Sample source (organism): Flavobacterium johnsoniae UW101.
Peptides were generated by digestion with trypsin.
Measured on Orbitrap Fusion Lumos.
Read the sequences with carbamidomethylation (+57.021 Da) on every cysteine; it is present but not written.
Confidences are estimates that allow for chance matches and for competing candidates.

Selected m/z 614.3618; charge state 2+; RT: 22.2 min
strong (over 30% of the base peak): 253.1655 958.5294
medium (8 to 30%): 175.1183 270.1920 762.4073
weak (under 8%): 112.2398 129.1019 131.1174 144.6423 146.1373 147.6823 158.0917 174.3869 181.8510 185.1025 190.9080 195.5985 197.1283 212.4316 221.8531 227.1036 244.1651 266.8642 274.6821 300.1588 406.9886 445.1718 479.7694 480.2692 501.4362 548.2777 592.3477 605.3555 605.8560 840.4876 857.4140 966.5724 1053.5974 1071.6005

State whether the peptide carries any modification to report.
No, none to report.

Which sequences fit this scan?
IRPVTISQASR
Confidence: near certain, 99%
Next best: none in contention

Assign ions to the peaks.
y1 at 175.1183 | y5 at 548.2777 | y7 at 762.4073 | y9 at 958.5294 | y9(2+) at 479.7694 | b2 at 270.1920 | b9 at 966.5724 | b10 at 1053.5974 | y1-NH3 at 158.0917 | b2-NH3 at 253.1655 | prec-H2O(2+) at 605.3555 | int PV at 197.1283 | prec-H2O(2+) iso1 at 605.8560

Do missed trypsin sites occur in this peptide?
No missed cleavages.

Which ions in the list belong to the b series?
b2, b9 and b10.

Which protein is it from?
tRNA uridine 5-carboxymethylaminomethyl modification enzyme MnmG (mnmG, A5FL86), residues 595 to 605.

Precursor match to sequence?
Compared with the calculated m/z (614.3620), the error amounts to -0.4 ppm.